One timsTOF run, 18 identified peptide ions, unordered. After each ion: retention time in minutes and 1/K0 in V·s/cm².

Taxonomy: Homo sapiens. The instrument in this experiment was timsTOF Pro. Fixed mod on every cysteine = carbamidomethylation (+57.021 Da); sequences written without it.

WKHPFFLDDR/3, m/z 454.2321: 47.2 min, 1/K0 0.783
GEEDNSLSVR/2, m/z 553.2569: 25.2 min, 1/K0 0.870
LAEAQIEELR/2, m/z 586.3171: 46.3 min, 1/K0 0.924
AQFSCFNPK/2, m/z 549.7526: 36.3 min, 1/K0 0.865
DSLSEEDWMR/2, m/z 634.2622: 54.6 min, 1/K0 0.917
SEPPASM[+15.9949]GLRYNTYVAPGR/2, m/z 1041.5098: 71.4 min, 1/K0 1.169
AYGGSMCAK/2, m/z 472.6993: 15.4 min, 1/K0 0.805
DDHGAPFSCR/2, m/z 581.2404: 24.1 min, 1/K0 0.885
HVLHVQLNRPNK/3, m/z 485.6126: 21.8 min, 1/K0 0.761
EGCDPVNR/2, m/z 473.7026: 15.1 min, 1/K0 0.792
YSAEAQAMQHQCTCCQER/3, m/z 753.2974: 25.6 min, 1/K0 0.862
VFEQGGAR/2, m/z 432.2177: 15.2 min, 1/K0 0.780
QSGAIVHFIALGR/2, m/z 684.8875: 58.6 min, 1/K0 1.013
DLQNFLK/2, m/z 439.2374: 55.9 min, 1/K0 0.798
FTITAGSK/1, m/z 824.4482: 29.3 min, 1/K0 1.010
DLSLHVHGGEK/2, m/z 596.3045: 24.2 min, 1/K0 0.920
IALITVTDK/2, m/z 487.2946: 63.9 min, 1/K0 0.821
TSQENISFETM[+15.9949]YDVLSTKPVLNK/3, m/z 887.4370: 68.3 min, 1/K0 1.001